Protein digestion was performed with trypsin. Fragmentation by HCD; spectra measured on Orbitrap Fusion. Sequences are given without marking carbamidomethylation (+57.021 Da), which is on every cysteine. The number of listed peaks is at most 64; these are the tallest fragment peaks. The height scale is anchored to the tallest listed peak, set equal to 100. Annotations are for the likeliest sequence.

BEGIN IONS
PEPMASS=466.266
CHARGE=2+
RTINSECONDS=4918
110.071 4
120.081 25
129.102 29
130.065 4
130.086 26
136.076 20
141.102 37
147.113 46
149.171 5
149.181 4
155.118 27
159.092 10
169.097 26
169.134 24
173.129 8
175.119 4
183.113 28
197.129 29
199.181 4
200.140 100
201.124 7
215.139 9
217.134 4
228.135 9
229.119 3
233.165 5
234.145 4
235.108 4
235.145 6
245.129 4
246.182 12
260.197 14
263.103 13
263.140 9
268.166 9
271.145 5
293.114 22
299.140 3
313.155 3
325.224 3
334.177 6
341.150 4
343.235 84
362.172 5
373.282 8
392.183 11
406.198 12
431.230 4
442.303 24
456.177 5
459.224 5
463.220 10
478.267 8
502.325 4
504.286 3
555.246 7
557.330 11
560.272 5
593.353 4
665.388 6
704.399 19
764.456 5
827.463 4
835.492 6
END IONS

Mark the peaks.
147.113 y1+ | 246.182 y2+ | 343.235 y3+ | 442.303 y4+ | 557.330 y5+ | 704.399 y6+ | 228.135 b2+ | 129.102 y1-H2O+ | 130.086 y1-NH3+ | 325.224 y3-H2O+ | 200.140 a2+ | 169.134 int(VP-CO) | 197.129 int(VP) | 235.108 int(FD-CO) | 263.103 int(FD) | 362.172 int(FDV) | 459.224 int(FDVP) | 120.081 imm(F)

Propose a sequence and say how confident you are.
NIFDVPVK
Estimated probability: 0.99

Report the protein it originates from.
Pyruvate synthase (nifJ, D5RDA3), residues 52 to 59 (shared; other genes: 1).